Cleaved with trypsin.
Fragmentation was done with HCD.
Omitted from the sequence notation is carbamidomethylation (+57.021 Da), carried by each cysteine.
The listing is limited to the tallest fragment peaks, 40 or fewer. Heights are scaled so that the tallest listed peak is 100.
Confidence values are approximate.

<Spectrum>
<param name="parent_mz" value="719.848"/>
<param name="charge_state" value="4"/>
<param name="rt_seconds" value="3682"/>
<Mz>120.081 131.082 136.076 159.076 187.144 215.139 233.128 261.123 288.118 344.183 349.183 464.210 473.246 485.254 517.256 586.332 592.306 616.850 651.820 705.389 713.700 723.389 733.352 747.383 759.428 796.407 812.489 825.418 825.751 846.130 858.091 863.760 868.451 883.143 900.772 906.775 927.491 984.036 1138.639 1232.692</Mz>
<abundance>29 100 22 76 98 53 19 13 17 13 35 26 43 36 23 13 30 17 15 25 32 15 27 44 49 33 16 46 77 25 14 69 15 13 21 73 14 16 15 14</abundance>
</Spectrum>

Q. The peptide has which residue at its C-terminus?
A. It is arginine (R).

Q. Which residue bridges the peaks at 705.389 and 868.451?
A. The interval measures 163.062 and matches tyrosine (Y), residue mass 163.063.

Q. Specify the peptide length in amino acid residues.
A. The peptide has 25 residues.

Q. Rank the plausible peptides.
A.
- SAEDSFTGFVRTLYFADTYLKDSSR (0.99)

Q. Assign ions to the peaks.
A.
* 120.081 = F immonium
* 131.082 = a2
* 136.076 = Y immonium
* 159.076 = b2
* 187.144 = TL-CO internal
* 215.139 = TL internal
* 288.118 = b3
* 349.183 = y3
* 464.210 = y4
* 485.254 = y8^2
* 592.306 = y5
* 651.820 = y11^2
* 705.389 = y6
* 713.700 = y18^3
* 733.352 = y12^2
* 747.383 = y19^3
* 796.407 = y20^3
* 825.418 = y21^3
* 825.751 = y21^3+i
* 863.760 = y22^3
* 868.451 = y7
* 906.775 = y23^3

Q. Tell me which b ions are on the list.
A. b2 and b3.

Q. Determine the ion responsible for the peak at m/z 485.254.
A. Peak m/z 485.254 -> y8^2: the last 8 residues (TYLKDSSR), charge 2+.

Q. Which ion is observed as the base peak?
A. m/z 131.082 is due to a2, that is, the first 2 residues (SA), charge 1+, minus CO.